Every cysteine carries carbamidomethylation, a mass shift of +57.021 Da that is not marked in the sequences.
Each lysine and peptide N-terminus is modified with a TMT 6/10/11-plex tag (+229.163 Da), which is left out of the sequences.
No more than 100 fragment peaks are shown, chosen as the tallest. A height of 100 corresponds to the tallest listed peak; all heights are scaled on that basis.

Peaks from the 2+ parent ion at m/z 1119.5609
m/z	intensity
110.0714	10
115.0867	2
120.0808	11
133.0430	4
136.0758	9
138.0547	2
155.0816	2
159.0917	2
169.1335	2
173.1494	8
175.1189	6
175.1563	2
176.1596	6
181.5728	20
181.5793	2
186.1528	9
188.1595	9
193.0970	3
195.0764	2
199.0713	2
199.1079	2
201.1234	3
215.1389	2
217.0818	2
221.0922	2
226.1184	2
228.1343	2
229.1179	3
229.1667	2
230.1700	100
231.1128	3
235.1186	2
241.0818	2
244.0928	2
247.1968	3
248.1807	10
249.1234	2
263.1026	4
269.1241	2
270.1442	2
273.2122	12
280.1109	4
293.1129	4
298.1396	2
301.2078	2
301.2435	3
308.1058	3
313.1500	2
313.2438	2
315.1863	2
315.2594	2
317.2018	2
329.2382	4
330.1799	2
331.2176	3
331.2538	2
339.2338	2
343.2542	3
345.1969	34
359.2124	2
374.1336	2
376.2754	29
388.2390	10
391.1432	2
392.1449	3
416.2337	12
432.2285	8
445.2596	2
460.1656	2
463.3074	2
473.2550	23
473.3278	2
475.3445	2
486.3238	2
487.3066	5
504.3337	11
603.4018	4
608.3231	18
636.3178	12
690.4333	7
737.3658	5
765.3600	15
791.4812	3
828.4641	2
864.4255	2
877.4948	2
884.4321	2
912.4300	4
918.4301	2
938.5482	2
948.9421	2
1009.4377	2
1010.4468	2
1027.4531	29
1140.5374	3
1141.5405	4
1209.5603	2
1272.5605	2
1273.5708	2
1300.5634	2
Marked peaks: 376.28 -> y1 +K | 504.33 -> y2 +Q | 603.40 -> y3 +V | 690.43 -> y4 +S | 791.48 -> y5 +T | 938.55 -> y6 +F | 345.20 -> b1 +D | 416.23 -> b2 +A | 473.26 -> b3 +G | 636.32 -> b4 +Y | 765.36 -> b5 +E | 912.43 -> b6 +F | 1027.45 -> b7 +D | 1140.54 -> b8 +I | 1300.56 -> b9 +C | 486.32 -> y2-H2O | 487.31 -> y2-NH3 | 1009.44 -> b7-H2O | 317.20 -> a1 | 388.24 -> a2 | 445.26 -> a3 | 608.32 -> a4 | 737.37 -> a5 | 884.43 -> a6 | 374.13 -> int. EFD-H2O | 392.14 -> int. EFD | 120.08 -> imm(F) | 133.04 -> imm(C(cam)) | 136.08 -> imm(Y) | 230.17 -> intact tag | 1141.54 -> b8 isotope
Best hit: DAGYEFDICFTSVQK
Match confidence: firm, 99%
PTMs: only the fixed ones; Theoretical neutral mass: 2237.1080 Da; Mass error: -0.3 ppm; Share of listed intensity explained: 62%; Bond coverage: 14 of 14; Source protein: Phosphoglycerate mutase 1 (Pgam1, Q9DBJ1); Residues: 47-61; Stretches of unproven order: none

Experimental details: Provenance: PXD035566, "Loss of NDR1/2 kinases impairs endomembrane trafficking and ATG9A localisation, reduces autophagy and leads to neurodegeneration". The sample is from Mus musculus. Conditions of this sample: strain: C57BL/6J background; material: hippocampus; time: postnatal day 20; extract: total proteome (phospho-enrichment flow-through), high-pH reversed-phase fraction; tmt mix: 5 control and 5 Ndr1/2 double knockout hippocampi; fraction: high-pH fraction 4. The protease used was trypsin. Spectra were acquired by HCD fragmentation; the instrument was Orbitrap Eclipse.